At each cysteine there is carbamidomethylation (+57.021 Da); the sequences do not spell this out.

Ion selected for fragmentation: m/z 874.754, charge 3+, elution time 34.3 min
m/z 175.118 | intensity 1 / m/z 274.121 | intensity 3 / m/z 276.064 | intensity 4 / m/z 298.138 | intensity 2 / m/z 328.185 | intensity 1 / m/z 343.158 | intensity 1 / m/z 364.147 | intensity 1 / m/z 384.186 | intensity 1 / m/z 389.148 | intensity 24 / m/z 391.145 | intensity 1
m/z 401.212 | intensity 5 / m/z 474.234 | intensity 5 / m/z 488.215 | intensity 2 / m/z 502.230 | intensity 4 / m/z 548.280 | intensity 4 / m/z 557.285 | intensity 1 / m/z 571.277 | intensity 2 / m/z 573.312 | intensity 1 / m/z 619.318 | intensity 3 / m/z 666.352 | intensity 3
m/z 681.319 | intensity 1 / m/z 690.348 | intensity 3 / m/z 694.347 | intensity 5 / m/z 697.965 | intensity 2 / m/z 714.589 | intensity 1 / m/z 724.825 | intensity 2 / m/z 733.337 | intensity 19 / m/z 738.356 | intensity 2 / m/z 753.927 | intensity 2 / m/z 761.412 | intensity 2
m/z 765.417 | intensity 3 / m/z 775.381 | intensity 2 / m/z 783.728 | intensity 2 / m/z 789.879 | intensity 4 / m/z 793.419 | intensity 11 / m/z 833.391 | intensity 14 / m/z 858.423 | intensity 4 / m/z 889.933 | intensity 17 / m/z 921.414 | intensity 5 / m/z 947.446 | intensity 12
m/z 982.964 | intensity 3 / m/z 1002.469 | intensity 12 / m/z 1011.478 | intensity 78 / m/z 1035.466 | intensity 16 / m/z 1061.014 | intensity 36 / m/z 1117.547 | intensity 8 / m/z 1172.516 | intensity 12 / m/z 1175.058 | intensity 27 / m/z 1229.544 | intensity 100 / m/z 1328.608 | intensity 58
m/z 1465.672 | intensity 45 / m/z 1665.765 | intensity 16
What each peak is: 175.118 (y1+ +R), 401.212 (y3+ +PE), 548.280 (y4+ +F), 619.318 (y5+ +A), 690.348 (y6+ +A), 921.414 (y8+ +CA), 1035.466 (y9+ +N), 1172.516 (y10+ +H), 1229.544 (y11+ +G), 1328.608 (y12+ +V), 1465.672 (y13+ +H), 733.337 (y13++), 789.879 (y14++ +L), 1665.765 (y15+ +S), 833.391 (y15++), 889.933 (y16++ +I), 947.446 (y17++ +D), 982.964 (y18++ +A), 1011.478 (y19++ +G), 1061.014 (y20++ +V), 1117.547 (y21++ +L), 1175.058 (y22++ +D), 274.121 (b2+ +LC), 389.148 (b3+ +D), 502.230 (b4+ +L), 1002.469 (b19++), 384.186 (y3-NH3+), 724.825 (y13-NH3++), 474.234 (a4+), 276.064 (CD internal), 328.185 (DLV internal), 343.158 (VGAD internal), 488.215 (CDLV internal)
Possible peptides:
  LCDLVGADISLHVGHNCAAAFPER, secure
Modifications: only the fixed ones
Elemental formula: C112H176N34O35S2
Monoisotopic mass: 2621.2479 Da
Share of listed intensity explained: 92%
Bond coverage: 20 of 23
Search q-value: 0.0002
Precursor neutral mass: 2621.240 Da
Order taken from the database: L1-C2, C17-A18, P22-E23

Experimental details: Derived from Polytomella sp. SAG 198.80. Experimental condition: strain: SAG 198.80; material: cells; medium: HBP medium with butyrate (1 gC/L); time: exponential growth phase. The digestion used trypsin. Instrument used: Q Exactive HF.